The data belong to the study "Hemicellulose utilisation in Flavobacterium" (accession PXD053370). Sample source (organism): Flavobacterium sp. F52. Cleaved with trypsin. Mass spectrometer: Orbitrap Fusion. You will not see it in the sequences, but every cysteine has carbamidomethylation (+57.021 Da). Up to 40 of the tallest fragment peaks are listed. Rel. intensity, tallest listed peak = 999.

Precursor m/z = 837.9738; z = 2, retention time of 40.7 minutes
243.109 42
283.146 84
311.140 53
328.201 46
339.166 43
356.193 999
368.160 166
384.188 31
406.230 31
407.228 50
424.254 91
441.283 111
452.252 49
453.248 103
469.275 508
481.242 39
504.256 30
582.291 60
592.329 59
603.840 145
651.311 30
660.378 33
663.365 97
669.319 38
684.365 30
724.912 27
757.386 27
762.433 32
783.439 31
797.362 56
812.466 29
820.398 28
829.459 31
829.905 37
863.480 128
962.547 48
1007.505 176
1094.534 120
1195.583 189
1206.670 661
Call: INQIPFVTVASVTTGK
Assignment confidence: very strong, 99%
Chemical formula: C76H127N19O23
Calculated monoisotopic mass: 1673.9352 Da
Intensity explained: 69%
Protein: AsnC family transcriptional regulator (asnC_4, A0A1G5FPL7)
Position in protein: 89-104
Observed mass: 1673.933 Da
Fragment matches:
y4: 406.23
y6: 592.33
y7: 663.37
y8: 762.43
y9: 863.48
y10: 962.55
y12: 1206.67
y12(2+): 603.84
y13(2+): 660.38
b3: 356.19
b4: 469.28
b7: 812.47
b3-17: 339.17
b4-17: 452.25
a4: 441.28
parent-17(2+): 829.46
internal-NQ: 243.11
internal-NQIP: 453.25